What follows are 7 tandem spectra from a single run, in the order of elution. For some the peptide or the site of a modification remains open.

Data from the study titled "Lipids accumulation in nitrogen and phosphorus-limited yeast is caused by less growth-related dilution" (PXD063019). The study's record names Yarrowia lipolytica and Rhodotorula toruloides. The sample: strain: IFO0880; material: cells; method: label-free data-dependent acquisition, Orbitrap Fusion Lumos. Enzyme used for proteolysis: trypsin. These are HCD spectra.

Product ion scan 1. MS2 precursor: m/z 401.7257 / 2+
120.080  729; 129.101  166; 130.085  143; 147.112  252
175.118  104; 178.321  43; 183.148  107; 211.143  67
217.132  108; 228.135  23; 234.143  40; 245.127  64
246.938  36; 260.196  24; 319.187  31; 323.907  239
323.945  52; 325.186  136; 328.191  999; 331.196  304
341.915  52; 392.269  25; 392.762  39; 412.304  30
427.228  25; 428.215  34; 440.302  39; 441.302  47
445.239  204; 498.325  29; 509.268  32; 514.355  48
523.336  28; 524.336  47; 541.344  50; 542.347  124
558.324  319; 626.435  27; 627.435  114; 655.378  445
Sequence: FPLNPSK
Posterior probability: 98%
Fragment annotation: 147.112: y1; 234.143: y2; 331.196: y3; 445.239: y4; 558.324: y5; 655.378: y6; 328.191: y6²⁺; 245.127: b2; 129.101: y1-H2O; 130.085: y1-NH3; 427.228: y4-H2O; 428.215: y4-NH3; 319.187: y6-H2O²⁺; 217.132: a2; 183.148: PL-CO internal; 211.143: PL internal; 228.135: LN internal; 325.186: PLN internal; 509.268: PLNPS internal; 120.080: immonium F

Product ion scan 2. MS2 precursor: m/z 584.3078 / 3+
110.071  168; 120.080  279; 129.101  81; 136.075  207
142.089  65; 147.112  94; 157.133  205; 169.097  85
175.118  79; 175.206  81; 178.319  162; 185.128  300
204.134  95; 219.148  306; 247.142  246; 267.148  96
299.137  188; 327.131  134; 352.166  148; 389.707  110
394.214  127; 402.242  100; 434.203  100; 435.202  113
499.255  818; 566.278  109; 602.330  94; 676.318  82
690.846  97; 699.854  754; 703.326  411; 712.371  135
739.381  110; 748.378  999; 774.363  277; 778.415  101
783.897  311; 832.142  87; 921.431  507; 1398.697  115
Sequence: IAAPPTLGDHPAYGSVGK
Posterior probability: 90%
Fragment annotation: 147.112: y1; 204.134: y2; 389.707: y8²⁺; 1398.697: y14; 699.854: y14²⁺; 748.378: y15²⁺; 499.255: y15³⁺; 783.897: y16²⁺; 185.128: b2; 129.101: y1-H2O; 690.846: y14-H2O²⁺; 157.133: a2; 169.097: AP internal; 110.071: immonium H; 136.075: immonium Y

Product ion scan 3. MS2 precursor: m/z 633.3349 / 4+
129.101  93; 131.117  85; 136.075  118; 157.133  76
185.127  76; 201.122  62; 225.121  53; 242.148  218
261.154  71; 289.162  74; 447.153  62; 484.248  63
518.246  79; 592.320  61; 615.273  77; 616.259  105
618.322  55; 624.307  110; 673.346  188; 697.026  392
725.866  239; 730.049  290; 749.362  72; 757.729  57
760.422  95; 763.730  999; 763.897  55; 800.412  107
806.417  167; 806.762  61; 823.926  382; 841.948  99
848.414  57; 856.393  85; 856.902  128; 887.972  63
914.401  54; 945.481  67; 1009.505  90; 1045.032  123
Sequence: no confident match

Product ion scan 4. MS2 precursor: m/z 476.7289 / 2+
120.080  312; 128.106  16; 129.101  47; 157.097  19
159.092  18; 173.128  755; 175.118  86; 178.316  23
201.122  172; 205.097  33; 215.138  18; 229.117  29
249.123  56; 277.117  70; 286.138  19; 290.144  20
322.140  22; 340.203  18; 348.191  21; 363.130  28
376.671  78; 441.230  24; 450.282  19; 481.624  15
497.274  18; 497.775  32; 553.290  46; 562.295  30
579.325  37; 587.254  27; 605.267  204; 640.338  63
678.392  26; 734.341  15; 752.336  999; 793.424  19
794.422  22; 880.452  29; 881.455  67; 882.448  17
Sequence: unknown
Seems to contain ions of: FGVELSDVEFRK (3+), giving 205.097: b2; 450.282: y3; 579.325: y4; 678.392: y5; 793.424: y6; 880.452: y7

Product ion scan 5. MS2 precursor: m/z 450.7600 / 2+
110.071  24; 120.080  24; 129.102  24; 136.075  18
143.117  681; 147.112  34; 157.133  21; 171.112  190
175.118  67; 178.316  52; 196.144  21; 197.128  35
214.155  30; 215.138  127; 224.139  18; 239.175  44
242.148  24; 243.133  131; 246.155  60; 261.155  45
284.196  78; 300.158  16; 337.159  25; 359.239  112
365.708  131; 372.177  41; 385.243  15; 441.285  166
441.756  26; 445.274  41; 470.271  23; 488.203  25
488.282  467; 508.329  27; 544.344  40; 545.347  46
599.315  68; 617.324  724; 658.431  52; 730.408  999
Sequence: GILEELAR
Posterior probability: 95%
Fragment annotation: 175.118: y1; 246.155: y2; 359.239: y3; 488.282: y4; 617.324: y5; 730.408: y6; 365.708: y6²⁺; 171.112: b2; 284.196: b3; 470.271: y4-H2O; 599.315: y5-H2O; 300.158: y5-H2O²⁺; 143.117: a2; 441.756: precursor-H2O²⁺; 215.138: LE-CO internal; 243.133: LE internal; 372.177: LEE internal

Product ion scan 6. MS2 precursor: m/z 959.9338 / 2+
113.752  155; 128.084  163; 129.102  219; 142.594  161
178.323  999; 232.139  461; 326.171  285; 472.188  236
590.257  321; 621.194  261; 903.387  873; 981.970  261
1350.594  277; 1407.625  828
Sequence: LPDWGFEQQEVTC(nem)NK
Posterior probability: 90%
Fragment annotation: 590.257: y4; 1350.594: y10; 1407.625: y11; 903.387: y14²⁺; 326.171: b3; 129.102: y1-H2O; 472.188: y3-NH3

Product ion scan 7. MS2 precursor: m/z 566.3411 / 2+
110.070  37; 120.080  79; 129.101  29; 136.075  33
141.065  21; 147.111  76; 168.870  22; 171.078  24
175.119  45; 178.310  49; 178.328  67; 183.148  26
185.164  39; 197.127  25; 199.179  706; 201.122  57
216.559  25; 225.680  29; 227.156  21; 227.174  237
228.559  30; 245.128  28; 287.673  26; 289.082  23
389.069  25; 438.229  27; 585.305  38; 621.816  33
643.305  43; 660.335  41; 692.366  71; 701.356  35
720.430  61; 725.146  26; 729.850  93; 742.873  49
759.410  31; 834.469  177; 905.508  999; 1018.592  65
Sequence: LIANFDLVVK
Posterior probability: 85%
Runners-up: anything else (prob. 15%)
Fragment annotation: 147.111: y1; 720.430: y6; 834.469: y7; 905.508: y8; 1018.592: y9; 227.174: b2; 129.101: y1-H2O; 199.179: a2; 120.080: immonium F